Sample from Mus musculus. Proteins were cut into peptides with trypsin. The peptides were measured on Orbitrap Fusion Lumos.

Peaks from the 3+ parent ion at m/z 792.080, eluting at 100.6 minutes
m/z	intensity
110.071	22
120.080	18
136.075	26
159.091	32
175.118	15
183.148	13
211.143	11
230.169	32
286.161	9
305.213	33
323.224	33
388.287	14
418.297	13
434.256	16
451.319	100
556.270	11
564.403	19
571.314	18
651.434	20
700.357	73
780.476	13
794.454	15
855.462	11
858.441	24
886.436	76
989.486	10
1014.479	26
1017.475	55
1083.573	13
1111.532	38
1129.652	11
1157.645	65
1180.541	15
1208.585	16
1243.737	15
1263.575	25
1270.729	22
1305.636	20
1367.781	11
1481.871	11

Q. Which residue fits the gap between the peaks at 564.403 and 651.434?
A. Here the gap is 87.031, a match for serine (S) with its residue mass of 87.032.

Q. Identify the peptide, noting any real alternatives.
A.
1. (+304.21)-EHEWMYTEALESLK(+304.21) - 0.99

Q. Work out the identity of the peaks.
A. 451.319 y1, 564.403 y2, 651.434 y3, 780.476 y4, 434.256 b1, 571.314 b2, 286.161 b2++, 700.357 b3, 886.436 b4, 1017.475 b5, 1180.541 b6, 1263.575 b7-H2O, 858.441 a4, 989.486 a5, 110.071 immonium H, 136.075 immonium Y, 159.091 immonium W, 305.213 intact tag

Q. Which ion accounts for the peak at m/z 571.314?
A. The peak at m/z 571.314 is the ion b2, which here means the first 2 residues (EH), charge 1+.

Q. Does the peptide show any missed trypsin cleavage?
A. Zero missed sites.

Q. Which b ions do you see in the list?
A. b1, b2, b3, b4, b5 and b6.